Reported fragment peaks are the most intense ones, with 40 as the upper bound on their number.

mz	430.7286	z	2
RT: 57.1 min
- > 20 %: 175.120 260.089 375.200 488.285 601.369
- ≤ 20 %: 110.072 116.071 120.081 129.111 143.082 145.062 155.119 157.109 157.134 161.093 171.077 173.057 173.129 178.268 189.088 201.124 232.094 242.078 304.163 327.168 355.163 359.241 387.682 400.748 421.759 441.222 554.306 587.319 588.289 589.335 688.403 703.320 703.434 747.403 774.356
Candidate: DGSILAER
Reliability: 99%
Molecular formula: C35H61N11O14 | Precursor error: +3.1 ppm | Intensity explained: 58% | Organism: Rhizobium etli | Observed mass: 859.443 Da | Stretches of unproven order: D1-G2
Ion assignments: a2 (145.062); y1-H2O (157.109); b2 (173.057); internal-SI-CO (173.129); y1 (175.120); internal-SI (201.124); a3 (232.094); b3-H2O (242.078); b3 (260.089); y2 (304.163); b4-H2O (355.163); y3 (375.200); y4 (488.285); y5 (601.369); y6 (688.403)

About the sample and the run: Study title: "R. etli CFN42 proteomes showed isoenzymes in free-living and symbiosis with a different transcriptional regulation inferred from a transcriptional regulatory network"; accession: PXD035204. Taxon: Rhizobium etli CFN 42. Experimental condition: strain: CFN42; material: bacteroids from root nodules; setting: symbiosis with Phaseolus vulgaris; time: 18 days post-inoculation. Cleaved with trypsin. Data were collected with HCD fragmentation on LTQ.